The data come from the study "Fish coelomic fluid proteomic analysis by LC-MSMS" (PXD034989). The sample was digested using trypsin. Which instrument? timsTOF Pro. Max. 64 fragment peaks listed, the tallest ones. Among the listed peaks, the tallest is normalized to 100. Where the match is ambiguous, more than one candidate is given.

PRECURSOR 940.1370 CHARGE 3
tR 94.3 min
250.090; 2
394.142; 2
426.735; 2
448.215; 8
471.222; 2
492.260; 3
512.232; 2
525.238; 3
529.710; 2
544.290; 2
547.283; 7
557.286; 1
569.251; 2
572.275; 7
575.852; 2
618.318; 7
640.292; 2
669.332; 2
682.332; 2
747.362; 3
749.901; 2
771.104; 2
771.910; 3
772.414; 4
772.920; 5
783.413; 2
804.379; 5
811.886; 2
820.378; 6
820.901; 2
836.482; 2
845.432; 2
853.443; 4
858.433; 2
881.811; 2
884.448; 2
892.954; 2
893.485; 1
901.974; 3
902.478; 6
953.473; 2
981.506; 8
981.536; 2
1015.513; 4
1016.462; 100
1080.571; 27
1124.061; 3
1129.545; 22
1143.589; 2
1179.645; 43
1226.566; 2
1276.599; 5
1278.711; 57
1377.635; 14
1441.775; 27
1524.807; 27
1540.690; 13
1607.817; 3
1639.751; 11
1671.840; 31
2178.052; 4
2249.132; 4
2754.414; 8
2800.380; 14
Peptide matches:
1) MPELTPLAQVVVYTM[Oxidation]LPDGEAVADSR (0.99)
Chemical formula: C123H200N30O41S2; Bond coverage: 17 of 25; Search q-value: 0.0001; Precursor neutral mass: 2817.389 Da; Order taken from the database: M1-L4, L7-A8, P17-D18, A23-R26
Peak annotations: {"y4": 448.22, "b4": 471.22, "int. YTM[Oxidation]L": 525.24, "y5": 547.28, "int. PDGEAV": 569.25, "b5": 572.28, "y6": 618.32, "b6": 669.33, "y7": 747.36, "y8": 804.38, "y15(2+)": 820.38, "b8": 853.44, "b9": 981.51, "y10": 1016.46, "b10": 1080.57, "y21(2+)": 1124.06, "y11": 1129.55, "b11": 1179.65, "y12": 1276.60, "b12": 1278.71, "y13": 1377.64, "b13": 1441.78, "b14-H2O": 1524.81, "y14": 1540.69, "y15": 1639.75, "b15-H2O": 1671.84}